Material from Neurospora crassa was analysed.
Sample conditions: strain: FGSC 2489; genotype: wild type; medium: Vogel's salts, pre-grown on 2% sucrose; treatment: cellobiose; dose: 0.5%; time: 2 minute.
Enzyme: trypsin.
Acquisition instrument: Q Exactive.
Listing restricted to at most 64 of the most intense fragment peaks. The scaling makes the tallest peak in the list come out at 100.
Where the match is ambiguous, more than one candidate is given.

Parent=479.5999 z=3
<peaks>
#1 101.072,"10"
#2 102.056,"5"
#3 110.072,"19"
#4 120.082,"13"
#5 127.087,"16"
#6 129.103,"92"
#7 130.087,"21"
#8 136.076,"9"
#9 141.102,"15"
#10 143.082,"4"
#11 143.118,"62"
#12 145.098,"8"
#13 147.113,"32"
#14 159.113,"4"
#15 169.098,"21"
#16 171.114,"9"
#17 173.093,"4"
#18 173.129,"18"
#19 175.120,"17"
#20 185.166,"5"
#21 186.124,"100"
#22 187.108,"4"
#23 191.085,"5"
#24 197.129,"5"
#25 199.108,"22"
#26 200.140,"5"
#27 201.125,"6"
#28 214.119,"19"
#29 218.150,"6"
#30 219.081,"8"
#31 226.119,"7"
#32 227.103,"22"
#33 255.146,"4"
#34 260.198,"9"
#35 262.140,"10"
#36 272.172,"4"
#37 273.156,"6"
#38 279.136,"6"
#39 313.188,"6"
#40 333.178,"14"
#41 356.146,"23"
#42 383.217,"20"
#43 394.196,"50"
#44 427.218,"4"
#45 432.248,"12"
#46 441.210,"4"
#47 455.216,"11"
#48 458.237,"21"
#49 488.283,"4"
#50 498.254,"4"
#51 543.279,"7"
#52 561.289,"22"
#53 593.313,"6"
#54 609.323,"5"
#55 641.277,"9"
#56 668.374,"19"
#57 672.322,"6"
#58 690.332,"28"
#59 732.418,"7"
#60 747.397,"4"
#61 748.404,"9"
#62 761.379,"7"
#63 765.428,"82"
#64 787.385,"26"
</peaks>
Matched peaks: 175.12 y1, 458.24 y4, 668.37 y6, 765.43 y7, 383.22 y7++, 214.12 b2, 313.19 b3, 441.21 y4-NH3, 748.40 y7-NH3, 186.12 a2, 255.15 SGK-H2O internal, 273.16 SGK internal, 102.06 imm. E
Call: NVVSSGKPPLPGER
Probability: 90%
Molecular formula: C62H105N19O20 | Mass error: -0.3 ppm | Bond coverage: 6 of 13 | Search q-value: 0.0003 | Taxon: Neurospora crassa | Observed mass: 1435.778 Da | Stretches of unproven order: N1-V2, S4-K7, P9-L10, P11-E13